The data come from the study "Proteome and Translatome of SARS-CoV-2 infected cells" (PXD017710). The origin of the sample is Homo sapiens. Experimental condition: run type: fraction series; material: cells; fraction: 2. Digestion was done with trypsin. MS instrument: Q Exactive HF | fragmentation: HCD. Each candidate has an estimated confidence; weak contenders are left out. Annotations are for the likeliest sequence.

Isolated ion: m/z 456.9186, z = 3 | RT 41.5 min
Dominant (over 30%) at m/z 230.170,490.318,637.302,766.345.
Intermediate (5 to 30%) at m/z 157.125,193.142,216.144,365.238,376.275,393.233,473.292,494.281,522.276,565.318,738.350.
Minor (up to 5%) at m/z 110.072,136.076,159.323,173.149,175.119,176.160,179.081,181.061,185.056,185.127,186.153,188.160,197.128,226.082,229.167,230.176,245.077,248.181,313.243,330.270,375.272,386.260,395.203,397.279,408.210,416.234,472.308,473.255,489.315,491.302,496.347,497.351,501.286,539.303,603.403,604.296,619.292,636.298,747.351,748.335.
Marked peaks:
| m/z | ion |
|---|---|
| 136.076 | imm Y |
| 230.170 | whole tag |
| 245.077 | int. ED |
| 365.238 | a1 |
| 376.275 | y1 |
| 393.233 | b1 |
| 472.308 | y2-H2O |
| 473.292 | y2-NH3 |
| 490.318 | y2 |
| 494.281 | a2 |
| 522.276 | b2 |
| 603.403 | y3 |
| 619.292 | b3-H2O |
| 637.302 | b3 |
| 738.350 | a4 |
| 748.335 | b4-H2O |
| 766.345 | b4 |
Putative IDs:
- (tmt)-YEDEINK(tmt) (0.99)
Modified residues: a TMT 6/10/11-plex tag on the N-terminus and a TMT 6/10/11-plex tag on K7; Chemical formula: C55[13C]8H99N11[15N]2O20; Calculated mass: 1367.7338 Da; Backbone bonds with an ion: 6 of 6; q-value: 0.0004; Observed mass: 1367.734 Da